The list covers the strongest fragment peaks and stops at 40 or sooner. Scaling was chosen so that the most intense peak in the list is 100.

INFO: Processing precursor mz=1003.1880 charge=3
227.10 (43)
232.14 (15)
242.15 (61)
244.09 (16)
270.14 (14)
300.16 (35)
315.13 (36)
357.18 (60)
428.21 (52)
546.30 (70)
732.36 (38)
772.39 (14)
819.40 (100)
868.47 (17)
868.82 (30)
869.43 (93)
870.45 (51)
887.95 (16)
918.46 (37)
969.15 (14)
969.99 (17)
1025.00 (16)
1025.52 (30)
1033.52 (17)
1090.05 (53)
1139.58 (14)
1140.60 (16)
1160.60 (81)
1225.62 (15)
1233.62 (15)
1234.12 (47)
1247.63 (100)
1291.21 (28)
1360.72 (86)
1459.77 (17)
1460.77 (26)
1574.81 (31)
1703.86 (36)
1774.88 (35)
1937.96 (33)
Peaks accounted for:
ion	m/z
y2 +GR	232.14
y5 +NTV	546.30
y7 +AD	732.36
y8 +S	819.40
y9 +V	918.46
y14	1460.77
y23++	1234.12
b2 +IQ	242.15
b3 +D	357.18
b4 +A	428.21
y19-H2O++	1025.00
y23-NH3++	1225.62
DAL internal	300.16
QDA internal	315.13
Candidate sequences:
1) IQDALSTVLQYAEDVLSGK(cm)VSADNTVGR, 0.35

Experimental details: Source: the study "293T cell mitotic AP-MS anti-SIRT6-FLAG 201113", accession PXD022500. Sample species: Homo sapiens. Conditions of this sample: strain: HEK293T; material: cells; treatment: paclitaxel (mitotic arrest); time: mitosis; medium: DMEM with 10% fetal bovine serum; extract: anti-FLAG immunoprecipitation, in-gel digest. The proteins had been digested by trypsin. Acquired on Q Exactive HF with HCD.